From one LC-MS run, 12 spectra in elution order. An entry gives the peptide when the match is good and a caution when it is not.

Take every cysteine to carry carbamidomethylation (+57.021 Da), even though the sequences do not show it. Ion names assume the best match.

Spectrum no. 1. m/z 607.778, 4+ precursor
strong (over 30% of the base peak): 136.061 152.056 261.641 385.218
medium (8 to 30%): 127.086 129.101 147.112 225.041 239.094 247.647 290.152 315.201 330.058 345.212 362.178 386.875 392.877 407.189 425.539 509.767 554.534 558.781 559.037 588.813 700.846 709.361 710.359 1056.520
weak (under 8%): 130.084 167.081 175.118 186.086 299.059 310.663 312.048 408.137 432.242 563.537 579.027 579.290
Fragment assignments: 129.101 is y1-H2O | 130.084 is y1-NH3 | 147.112 is y1 | 261.641 is b4++ | 290.152 is b5++ | 345.212 is y3 | 362.178 is b7++ | 385.218 is b3 | 425.539 is b11+++ | 432.242 is y4 | 579.290 is b5 | 588.813 is b11-H3PO4++ | 1056.520 is y10-H3PO4
Best candidate: RVEHGSGLTRT(+79.97)PS(+79.97)SEEISPTK (30%) or RVEHGSGLTRT(+79.97)PSS(+79.97)EEISPTK (20%) or RVEHGSGLT(+79.97)RTPS(+79.97)SEEISPTK (15%) or RVEHGSGLT(+79.97)RTPSS(+79.97)EEISPTK (10%)
The doubt is over which residue is modified.

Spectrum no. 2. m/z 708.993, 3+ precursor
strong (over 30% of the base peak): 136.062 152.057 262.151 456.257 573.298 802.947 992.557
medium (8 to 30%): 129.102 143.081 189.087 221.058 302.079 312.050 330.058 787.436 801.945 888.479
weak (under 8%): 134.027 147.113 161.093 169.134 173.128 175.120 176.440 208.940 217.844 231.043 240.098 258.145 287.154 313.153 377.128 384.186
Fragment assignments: 161.093 is a2 | 175.120 is y1 | 189.087 is b2 | 262.151 is y2 | 287.154 is y5++ | 573.298 is y5 | 787.436 is y7 | 888.479 is y8
Best candidate: STST(+79.97)PNVHM(+15.99)VSTTLPVDSR (35%) or STSTPNVHM(+15.99)VS(+79.97)TTLPVDSR (30%) or STS(+79.97)TPNVHM(+15.99)VSTTLPVDSR (15%)
The doubt is over which residue is modified.

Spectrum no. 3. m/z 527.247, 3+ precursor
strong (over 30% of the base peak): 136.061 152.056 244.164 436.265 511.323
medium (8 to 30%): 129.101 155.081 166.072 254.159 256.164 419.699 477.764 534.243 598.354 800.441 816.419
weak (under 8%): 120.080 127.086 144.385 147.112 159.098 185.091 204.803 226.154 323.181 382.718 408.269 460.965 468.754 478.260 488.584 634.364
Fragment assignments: 129.101 is y1-H2O | 147.112 is y1 | 226.154 is y2-H2O | 244.164 is y2 | 254.159 is b2 | 256.164 is y5++ | 323.181 is b3-H3PO4 | 382.718 is y8-H3PO4++ | 436.265 is b4-H3PO4 | 511.323 is y5 | 534.243 is b4 | 598.354 is y6
Best candidate: RPS(+79.97)LPSS(+79.97)PSPGLPK (90%)

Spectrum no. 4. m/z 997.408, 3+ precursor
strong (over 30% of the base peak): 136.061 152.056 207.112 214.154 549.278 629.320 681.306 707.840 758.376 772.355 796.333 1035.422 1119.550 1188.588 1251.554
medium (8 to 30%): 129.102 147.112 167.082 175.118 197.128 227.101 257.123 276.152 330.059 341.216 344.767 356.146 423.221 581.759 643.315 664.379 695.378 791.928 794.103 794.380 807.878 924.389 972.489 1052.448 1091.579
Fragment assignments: 129.102 is y1-H2O | 147.112 is y1 | 207.112 is a2 | 227.101 is internal PE | 257.123 is internal QQ | 276.152 is y2 | 356.146 is internal PEE | 423.221 is y3 | 549.278 is b5 | 681.306 is y5 | 796.333 is y6 | 924.389 is y7 | 972.489 is b10-H3PO4 | 1035.422 is y8-NH3 | 1052.448 is y8 | 1119.550 is b11-H3PO4 | 1251.554 is y10
Best candidate: SFGTRPLS(+79.97)SGFS(+79.97)PEEAQQQDEEFEK (45%) or SFGTRPLSS(+79.97)GFS(+79.97)PEEAQQQDEEFEK (35%) or S(+79.97)FGTRPLSSGFS(+79.97)PEEAQQQDEEFEK (5%)
The doubt is over which residue is modified.

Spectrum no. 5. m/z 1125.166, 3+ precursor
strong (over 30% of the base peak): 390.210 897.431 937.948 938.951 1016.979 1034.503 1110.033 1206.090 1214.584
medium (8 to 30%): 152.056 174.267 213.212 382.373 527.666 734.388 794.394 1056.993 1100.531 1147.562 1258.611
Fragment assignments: 390.210 is y4 | 734.388 is y8 | 897.431 is y9 | 1034.503 is y10 | 1214.584 is y24-H3PO4++
Best candidate: TATNDEESPLSVSS(+79.97)PEGTGTWLHYTSGVGTGR (20%) or TATNDEES(+79.97)PLSVSSPEGTGTWLHYTSGVGTGR (5%) or TATNDEESPLSVSSPEGTGT(+79.97)WLHYTSGVGTGR (5%) or TATNDEESPLSVS(+79.97)SPEGTGTWLHYTSGVGTGR (5%)
The doubt is over which residue is modified.

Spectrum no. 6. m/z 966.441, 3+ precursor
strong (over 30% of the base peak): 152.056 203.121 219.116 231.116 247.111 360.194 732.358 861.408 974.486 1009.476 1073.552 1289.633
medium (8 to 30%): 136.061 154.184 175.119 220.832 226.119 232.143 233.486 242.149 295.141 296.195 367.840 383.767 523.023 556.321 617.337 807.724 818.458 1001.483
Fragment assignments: 175.119 is y1 | 203.121 is internal MV-CO | 219.116 is a2 | 226.119 is internal PQ | 231.116 is internal MV | 232.143 is y2 | 242.149 is internal IQ | 247.111 is b2 | 296.195 is b3-CH4SO | 360.194 is b3 | 617.337 is y5 | 732.358 is y6 | 861.408 is y7 | 974.486 is y8 | 1001.483 is y18++ | 1073.552 is y9 | 1289.633 is y11
Best candidate: M(+15.99)VIQGPSS(+79.97)PQGEAMVTDVLEDQKEGR (65%) or M(+15.99)VIQGPS(+79.97)SPQGEAMVTDVLEDQKEGR (20%)
The doubt is over which residue is modified.

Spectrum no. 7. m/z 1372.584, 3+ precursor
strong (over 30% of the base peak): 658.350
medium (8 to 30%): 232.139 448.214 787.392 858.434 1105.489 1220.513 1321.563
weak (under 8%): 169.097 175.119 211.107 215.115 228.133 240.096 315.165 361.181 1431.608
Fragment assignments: 175.119 is y1 | 211.107 is b2-NH3 | 215.115 is y2-NH3 | 228.133 is b2 | 232.139 is y2 | 315.165 is b3 | 361.181 is y3 | 448.214 is y4 | 658.350 is y6 | 787.392 is y7 | 858.434 is y8 | 1105.489 is y10 | 1220.513 is y11 | 1321.563 is y12 | 1431.608 is y13-H2O
Best candidate: NLSPS(+79.97)QEEAGLEDGVSGEISDTELEQTDSCAEPLSEGR (25%) or NLSPSQEEAGLEDGVSGEIS(+79.97)DTELEQTDSCAEPLSEGR (20%) or NLSPSQEEAGLEDGVS(+79.97)GEISDTELEQTDSCAEPLSEGR (20%) or NLSPSQEEAGLEDGVSGEISDT(+79.97)ELEQTDSCAEPLSEGR (10%)
The doubt is over which residue is modified.

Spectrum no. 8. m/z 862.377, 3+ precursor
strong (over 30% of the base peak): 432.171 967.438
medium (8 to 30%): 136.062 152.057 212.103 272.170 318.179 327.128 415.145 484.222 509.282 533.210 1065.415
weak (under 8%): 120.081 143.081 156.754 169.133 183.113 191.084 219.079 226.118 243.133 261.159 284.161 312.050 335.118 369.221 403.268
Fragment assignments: 191.084 is a2 | 219.079 is b2 | 272.170 is y2 | 284.161 is internal VPS | 484.222 is b5-H3PO4 | 509.282 is y5-H3PO4 | 533.210 is y9++ | 967.438 is y9-H3PO4 | 1065.415 is y9
Best candidate: SMVS(+79.97)PVPSPTGTISVPNSCPAS(+79.97)PR (40%) or SMVSPVPS(+79.97)PTGTISVPNSCPAS(+79.97)PR (10%)
The doubt is over which residue is modified.

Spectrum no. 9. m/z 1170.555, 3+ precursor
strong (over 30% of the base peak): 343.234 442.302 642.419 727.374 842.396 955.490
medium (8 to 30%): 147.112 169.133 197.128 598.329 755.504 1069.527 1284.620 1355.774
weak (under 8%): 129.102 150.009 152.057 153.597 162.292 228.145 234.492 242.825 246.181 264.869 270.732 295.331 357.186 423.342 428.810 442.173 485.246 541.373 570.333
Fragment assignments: 129.102 is y1-H2O | 147.112 is y1 | 169.133 is internal VP-CO | 197.128 is internal VP | 228.145 is b2 | 246.181 is y2 | 343.234 is y3 | 357.186 is b3 | 442.302 is y4 | 485.246 is b4 | 541.373 is y5 | 570.333 is a5 | 598.329 is b5 | 642.419 is y6 | 727.374 is b6 | 755.504 is y7 | 842.396 is b7 | 955.490 is b8 | 1069.527 is b9 | 1284.620 is b11 | 1355.774 is y13
Best candidate: RAEQIEDINNTGTESAS(+79.97)EEGDDSLLITVVPVK (40%) or RAEQIEDINNTGTES(+79.97)ASEEGDDSLLITVVPVK (35%) or RAEQIEDINNTGT(+79.97)ESASEEGDDSLLITVVPVK (15%)
The doubt is over which residue is modified.

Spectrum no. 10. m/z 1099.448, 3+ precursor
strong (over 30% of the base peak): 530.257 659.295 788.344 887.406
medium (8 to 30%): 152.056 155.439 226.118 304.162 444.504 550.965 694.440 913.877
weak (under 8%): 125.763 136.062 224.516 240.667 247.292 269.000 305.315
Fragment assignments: 226.118 is internal PQ | 304.162 is y2 | 530.257 is y4 | 659.295 is y5 | 788.344 is y6 | 887.406 is y7 | 913.877 is y15-H3PO4++
Best candidate: YQDEVFGGFVTEPQEES(+79.97)EEEVEEPEER (60%)

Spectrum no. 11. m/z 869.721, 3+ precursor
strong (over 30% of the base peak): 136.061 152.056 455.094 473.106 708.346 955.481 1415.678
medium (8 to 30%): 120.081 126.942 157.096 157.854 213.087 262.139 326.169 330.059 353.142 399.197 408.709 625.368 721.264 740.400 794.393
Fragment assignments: 120.081 is imm(F) | 213.087 is internal PD | 262.139 is y2 | 326.169 is internal PDL | 353.142 is b4-H2O | 399.197 is y3 | 625.368 is y5 | 708.346 is y12++ | 740.400 is y6 | 955.481 is y8 | 1415.678 is y12
Best candidate: EGPSTS(+79.97)PDLIDPESFSQDILHDK (60%) or EGPS(+79.97)TSPDLIDPESFSQDILHDK (15%) or EGPST(+79.97)SPDLIDPESFSQDILHDK (10%)
The doubt is over which residue is modified.

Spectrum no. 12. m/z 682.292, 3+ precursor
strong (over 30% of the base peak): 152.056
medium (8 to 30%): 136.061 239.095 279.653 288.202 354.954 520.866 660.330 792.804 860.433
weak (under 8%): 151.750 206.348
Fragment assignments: 288.202 is y2 | 660.330 is y5 | 860.433 is y7
Best candidate: SS(+79.97)S(+79.97)PAPADIAQTVQEDLR (25%) or S(+79.97)SS(+79.97)PAPADIAQTVQEDLR (25%) or S(+79.97)S(+79.97)SPAPADIAQTVQEDLR (5%)
The doubt is over which residue is modified.

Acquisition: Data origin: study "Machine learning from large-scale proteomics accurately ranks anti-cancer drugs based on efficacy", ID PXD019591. The origin of the sample is Homo sapiens. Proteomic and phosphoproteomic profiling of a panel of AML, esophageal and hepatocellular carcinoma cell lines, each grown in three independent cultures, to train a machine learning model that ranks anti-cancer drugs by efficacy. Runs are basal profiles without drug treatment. The sample: material: cancer cell line. For digestion, trypsin was used. Instrument used: Q Exactive Plus.